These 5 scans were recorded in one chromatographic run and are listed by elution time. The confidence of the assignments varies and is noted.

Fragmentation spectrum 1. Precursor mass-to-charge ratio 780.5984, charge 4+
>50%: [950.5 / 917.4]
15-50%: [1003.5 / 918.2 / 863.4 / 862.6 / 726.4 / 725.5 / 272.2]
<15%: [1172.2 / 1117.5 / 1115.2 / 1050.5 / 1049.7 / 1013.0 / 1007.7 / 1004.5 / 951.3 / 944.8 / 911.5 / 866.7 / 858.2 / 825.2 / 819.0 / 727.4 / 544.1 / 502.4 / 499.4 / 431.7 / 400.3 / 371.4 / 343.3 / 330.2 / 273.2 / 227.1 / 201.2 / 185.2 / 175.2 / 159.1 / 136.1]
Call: TGLVYDQNMM[+15.9949]NHCNLWD[-18.0106]SHHPEVPQR (speculative, 15%) / TGLVYDQNM[+15.9949]MNHCNLWD[-18.0106]SHHPEVPQR (speculative, 5%) / TGLVYD[-18.0106]QNMM[+15.9949]NHCNLWDSHHPEVPQR (speculative, 5%) / TGLVYDQNMM[+15.9949]NHCNLWDS[-18.0106]HHPEVPQR (speculative, 5%)
Localization is not certain.
Fragment annotation (best match): Y immonium 136.1, y1 175.2, b3 272.2, a4 343.3, b4 371.4, y3 400.3, y7++ 431.7, y4 499.4, y9++ 544.1, y6 725.5, y6 M+1 726.4, y7 862.6, y22+++ 917.4, y23+++ 950.5, y17++ 1049.7, y18++ 1115.2, y19++ 1172.2

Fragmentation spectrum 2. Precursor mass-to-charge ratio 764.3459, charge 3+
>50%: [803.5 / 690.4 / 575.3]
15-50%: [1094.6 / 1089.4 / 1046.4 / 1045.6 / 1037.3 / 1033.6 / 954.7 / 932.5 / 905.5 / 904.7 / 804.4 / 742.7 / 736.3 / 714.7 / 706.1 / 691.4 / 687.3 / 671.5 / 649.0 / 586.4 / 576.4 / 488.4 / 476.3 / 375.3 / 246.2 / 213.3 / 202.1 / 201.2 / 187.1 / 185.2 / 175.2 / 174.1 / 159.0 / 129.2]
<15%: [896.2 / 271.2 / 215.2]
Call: NSCIVCNM[+15.9949]GHS[-18.0106]NTEIDVTSLR (speculative, 30%)
Fragment annotation: a2 174.1, y1 175.2, b2-NH3 185.2, b2 202.1, y2-NH3 271.2, y3 375.3, y4 476.3, y5 575.3, y5 M+1 576.4, b13-H2O++ 671.5, y6 690.4, y6 M+1 691.4, y13++ 706.1, b14-NH3++ or b14-H2O++ 736.3, y7 803.5, y7 M+1 804.4, y8 932.5, y9 1033.6, y19++ 1045.6, y20++ 1089.4

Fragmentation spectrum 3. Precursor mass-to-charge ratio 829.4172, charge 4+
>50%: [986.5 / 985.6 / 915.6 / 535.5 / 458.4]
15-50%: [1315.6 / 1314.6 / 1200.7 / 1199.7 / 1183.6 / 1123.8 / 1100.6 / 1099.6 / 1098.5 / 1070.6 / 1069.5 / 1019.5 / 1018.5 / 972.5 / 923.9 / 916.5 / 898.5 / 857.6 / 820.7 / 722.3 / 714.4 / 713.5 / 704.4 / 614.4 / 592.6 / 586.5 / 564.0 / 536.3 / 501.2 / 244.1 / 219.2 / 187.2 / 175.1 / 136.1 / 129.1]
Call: no peptide assigned

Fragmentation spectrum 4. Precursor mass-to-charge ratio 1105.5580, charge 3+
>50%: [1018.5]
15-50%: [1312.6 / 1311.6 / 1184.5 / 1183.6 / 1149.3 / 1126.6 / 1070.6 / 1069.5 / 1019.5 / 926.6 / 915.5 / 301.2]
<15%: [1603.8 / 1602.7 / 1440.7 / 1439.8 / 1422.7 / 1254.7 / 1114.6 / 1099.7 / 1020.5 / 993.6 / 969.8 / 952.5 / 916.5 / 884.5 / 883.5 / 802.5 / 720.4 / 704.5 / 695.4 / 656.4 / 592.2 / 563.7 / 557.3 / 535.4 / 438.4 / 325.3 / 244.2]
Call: RKELEQVC[+31.9898]NPIISGLYQGAGGPGPGGFGAQGPK (speculative, 35%)
Fragment annotation: y2 244.2, y3 301.2, y12++ 535.4, y6 557.3, y13++ 563.7, y14++ 592.2, b5 656.4, y7 704.5, y17++ 720.4, b7 883.5, b7 M+1 884.5, y10 915.5, y10 M+1 916.5, b17-H2O++ 993.6, b8 1018.5, b8 M+1 1019.5, y12 1069.5, y12 M+1 1070.6, precursor-H2O+++ 1099.7, b21-H2O++ or b9-H2O 1114.6, y13 1126.6, y25++ 1149.3, y14 1183.6, y14 M+1 1184.5, y15 1254.7, y16 1311.6, y16 M+1 1312.6, y17-NH3 1422.7, y17 1439.8, y17 M+1 1440.7, y18 1602.7, y18 M+1 1603.8

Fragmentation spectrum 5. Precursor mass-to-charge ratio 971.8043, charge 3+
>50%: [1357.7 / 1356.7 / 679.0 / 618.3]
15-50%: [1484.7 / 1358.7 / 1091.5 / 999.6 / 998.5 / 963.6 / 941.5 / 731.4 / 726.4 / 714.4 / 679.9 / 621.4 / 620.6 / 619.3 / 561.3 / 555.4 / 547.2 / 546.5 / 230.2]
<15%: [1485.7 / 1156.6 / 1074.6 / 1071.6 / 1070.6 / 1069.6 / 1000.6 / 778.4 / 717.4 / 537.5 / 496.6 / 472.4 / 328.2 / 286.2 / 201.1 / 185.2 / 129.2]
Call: QTSATSTTMTVM[+15.9949]ATGAPCSAGPLLGPSMAR with an M+1 precursor (tentative, 55%) / QTSATSTTM[+15.9949]TVMATGAPCSAGPLLGPSMAR with an M+1 precursor (speculative, 30%)
Localization is not certain.
Fragment annotation (best match): b2 230.2, b11++ 555.4, y5 561.3, y6 618.3, y6 M+1 619.3, y14++ 679.0, y15++ or y7-NH3 714.4, y7 731.4, b8 778.4, y9 941.5, y10 998.5, y10 M+1 999.6, y11 1069.6, b11-H2O or b23++ 1091.5, y12 1156.6, y14 1356.7, y14 M+1 1357.7, y16 1484.7

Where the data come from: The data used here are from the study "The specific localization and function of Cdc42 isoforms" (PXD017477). Material from Homo sapiens was analysed. Sample conditions: strain: HEK; material: cell lysate; extract: GFP-Trap immunoprecipitation, on-bead trypsin/LysC digest; time: 2 days after transfection. The protease used was trypsin. The mass spectrometer used was Orbitrap Fusion, with HCD as the fragmentation method. Fragments were measured at unit resolution, so match them within 0.5 m/z.